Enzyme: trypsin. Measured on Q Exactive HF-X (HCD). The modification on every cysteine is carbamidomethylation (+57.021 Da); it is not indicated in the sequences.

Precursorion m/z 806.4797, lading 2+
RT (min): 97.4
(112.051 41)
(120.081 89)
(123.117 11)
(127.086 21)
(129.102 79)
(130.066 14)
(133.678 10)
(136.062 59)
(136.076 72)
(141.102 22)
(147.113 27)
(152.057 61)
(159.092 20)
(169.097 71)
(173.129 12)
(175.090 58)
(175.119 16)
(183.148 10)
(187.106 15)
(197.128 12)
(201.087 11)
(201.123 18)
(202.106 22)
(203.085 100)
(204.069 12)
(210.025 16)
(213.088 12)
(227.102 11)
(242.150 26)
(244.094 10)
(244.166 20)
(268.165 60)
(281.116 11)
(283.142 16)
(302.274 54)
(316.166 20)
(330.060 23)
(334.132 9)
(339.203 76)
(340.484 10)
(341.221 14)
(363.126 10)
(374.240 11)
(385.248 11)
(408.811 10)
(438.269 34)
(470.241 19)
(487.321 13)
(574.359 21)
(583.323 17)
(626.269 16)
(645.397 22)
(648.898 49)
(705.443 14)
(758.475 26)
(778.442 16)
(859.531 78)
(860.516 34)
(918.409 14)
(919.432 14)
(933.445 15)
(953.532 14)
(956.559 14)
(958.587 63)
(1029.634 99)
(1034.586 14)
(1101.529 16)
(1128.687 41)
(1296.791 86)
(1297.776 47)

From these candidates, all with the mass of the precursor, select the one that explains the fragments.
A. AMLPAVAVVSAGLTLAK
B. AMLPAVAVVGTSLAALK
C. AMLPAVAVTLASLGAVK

C, AMLPAVAVTLASLGAVK. Count the b and y ions that match: 11 for A, 11 for B and 16 for C.

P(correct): 99%
Matched peaks:
  147.113 y1
  374.240 y4
  487.321 y5
  574.359 y6
  645.397 y7
  758.475 y8
  859.531 y9
  958.587 y10
  1029.634 y11
  1128.687 y12
  1296.791 y14
  648.898 y14++
  705.443 y15++
  203.085 b2
  316.166 b3
  583.323 b6
  129.102 y1-H2O
  175.090 a2
  242.150 internal-AVA
  268.165 internal-PAV
  339.203 internal-PAVA
  341.221 internal-AVAV
  385.248 internal-AVTL
  438.269 internal-PAVAV